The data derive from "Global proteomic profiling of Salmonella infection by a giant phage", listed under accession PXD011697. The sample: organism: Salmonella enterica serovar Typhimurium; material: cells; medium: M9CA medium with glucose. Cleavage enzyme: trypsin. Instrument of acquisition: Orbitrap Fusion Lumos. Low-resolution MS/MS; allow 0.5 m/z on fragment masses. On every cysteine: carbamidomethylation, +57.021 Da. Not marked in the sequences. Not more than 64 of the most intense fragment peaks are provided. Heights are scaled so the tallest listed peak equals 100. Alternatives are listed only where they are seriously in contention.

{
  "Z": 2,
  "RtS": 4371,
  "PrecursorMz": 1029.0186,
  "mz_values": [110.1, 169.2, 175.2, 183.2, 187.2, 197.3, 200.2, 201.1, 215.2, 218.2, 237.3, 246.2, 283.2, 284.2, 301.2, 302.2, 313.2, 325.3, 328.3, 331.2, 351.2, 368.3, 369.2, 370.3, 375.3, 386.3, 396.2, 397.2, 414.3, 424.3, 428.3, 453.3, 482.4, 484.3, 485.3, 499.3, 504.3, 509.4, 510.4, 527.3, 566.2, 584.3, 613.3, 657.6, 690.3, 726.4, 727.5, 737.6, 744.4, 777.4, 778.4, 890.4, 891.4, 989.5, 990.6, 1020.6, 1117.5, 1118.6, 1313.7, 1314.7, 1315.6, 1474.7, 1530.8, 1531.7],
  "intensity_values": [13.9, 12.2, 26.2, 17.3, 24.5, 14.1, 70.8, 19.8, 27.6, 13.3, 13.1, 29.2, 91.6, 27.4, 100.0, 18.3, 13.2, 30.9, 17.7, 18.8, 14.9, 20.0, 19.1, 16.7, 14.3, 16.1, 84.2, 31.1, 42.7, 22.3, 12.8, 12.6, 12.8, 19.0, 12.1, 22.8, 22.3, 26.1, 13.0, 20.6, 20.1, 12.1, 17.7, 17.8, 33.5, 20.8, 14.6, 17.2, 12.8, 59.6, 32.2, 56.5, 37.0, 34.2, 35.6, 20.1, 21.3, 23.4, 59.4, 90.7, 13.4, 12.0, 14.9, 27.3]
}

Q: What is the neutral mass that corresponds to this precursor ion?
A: M = (m/z − 1.00728) × 2 = 2056.023 Da.

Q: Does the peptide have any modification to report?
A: Negative.

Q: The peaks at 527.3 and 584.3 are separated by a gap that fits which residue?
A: That is a gap of 57.0, so it matches glycine (G) (residue mass 57.0).

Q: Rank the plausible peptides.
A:
  AQTILGCPVQVISGEEEAR [confident, 99%]

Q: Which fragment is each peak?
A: 175.2 y1, 183.2 b2-NH3, 200.2 b2, 246.2 y2, 283.2 b3-H2O, 301.2 b3, 375.3 y3, 386.3 a4, 396.2 b4-H2O, 397.2 b4-H2O M+1, 414.3 b4, 499.3 a5, 504.3 y4, 509.4 b5-H2O, 527.3 b5, 584.3 b6, 657.6 y12^2, 690.3 y6, 726.4 b7-H2O, 737.6 y13^2, 744.4 b7, 777.4 y7, 778.4 y7 M+1, 890.4 y8, 891.4 y8 M+1, 989.5 y9, 1117.5 y10, 1313.7 y12, 1530.8 y14

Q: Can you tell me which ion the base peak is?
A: That peak, m/z 301.2, is b3: the first 3 residues (AQT), charge 1+.

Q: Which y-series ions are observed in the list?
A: y1, y2, y3, y4, y6, y7, y8, y9, y10, y12, y13 and y14.

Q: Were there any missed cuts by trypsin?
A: No missed cleavages.

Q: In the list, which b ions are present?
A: b2, b3, b4, b5, b6 and b7.